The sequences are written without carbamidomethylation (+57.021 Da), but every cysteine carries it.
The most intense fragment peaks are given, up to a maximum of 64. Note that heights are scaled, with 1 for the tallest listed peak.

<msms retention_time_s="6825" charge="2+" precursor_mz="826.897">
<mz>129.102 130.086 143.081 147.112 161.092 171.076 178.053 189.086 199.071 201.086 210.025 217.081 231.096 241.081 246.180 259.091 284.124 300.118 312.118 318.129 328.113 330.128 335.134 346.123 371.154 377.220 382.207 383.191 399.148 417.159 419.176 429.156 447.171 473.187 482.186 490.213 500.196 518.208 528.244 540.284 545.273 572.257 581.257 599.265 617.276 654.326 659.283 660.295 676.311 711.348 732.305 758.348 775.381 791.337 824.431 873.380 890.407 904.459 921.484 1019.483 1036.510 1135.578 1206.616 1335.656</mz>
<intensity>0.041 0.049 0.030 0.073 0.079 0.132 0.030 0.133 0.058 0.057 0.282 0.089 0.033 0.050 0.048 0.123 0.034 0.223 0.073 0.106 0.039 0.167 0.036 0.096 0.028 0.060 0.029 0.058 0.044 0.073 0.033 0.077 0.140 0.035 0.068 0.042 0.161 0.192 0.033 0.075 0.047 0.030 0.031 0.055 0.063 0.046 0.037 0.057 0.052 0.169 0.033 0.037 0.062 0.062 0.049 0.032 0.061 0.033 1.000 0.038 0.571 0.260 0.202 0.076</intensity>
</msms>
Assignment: TSEEAVDPLGNYMVK (secure, 99%)
Formula: C71H113N17O26S
Calculated mass: 1651.7763 Da
Intensity explained: 84%
Bond coverage: 13 of 14
Protein: Sperm-associated antigen 5 (SPAG5, Q96R06)
Residues: 114-128
Organism: Homo sapiens
Residues whose order the peaks leave open: T1-S2
Annotated peaks:
y1 +K: 147.112
y2 +V: 246.180
y3 +M: 377.220
y4 +Y: 540.284
y5 +N: 654.326
y6 +G: 711.348
y7 +L: 824.431
y8 +P: 921.484
y9 +D: 1036.510
y10 +V: 1135.578
y11 +A: 1206.616
y12 +E: 1335.656
b2 +TS: 189.086
b3 +E: 318.129
b4 +E: 447.171
b5 +A: 518.208
b6 +V: 617.276
b7 +D: 732.305
y1-H2O: 129.102
y1-NH3: 130.086
y8-NH3: 904.459
y9-NH3: 1019.483
b2-H2O: 171.076
b3-H2O: 300.118
b4-H2O: 429.156
b5-H2O: 500.196
b6-H2O: 599.265
a2: 161.092
a4: 419.176
a5: 490.213
SE-H2O internal: 199.071
EA internal: 201.086
SE internal: 217.081
EE-CO internal: 231.096
EE-H2O internal: 241.081
EE internal: 259.091
EEA-H2O internal: 312.118
SEE-H2O internal: 328.113
EEA internal: 330.128
GNY internal: 335.134
SEE internal: 346.123
PLGN internal: 382.207
AVDP internal: 383.191
SEEA internal: 417.159
PLGNY internal: 545.273
PLGNYM internal: 676.311

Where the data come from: Species in the dataset: Homo sapiens and Mus musculus. enzyme=trypsin. Spectra from Q Exactive.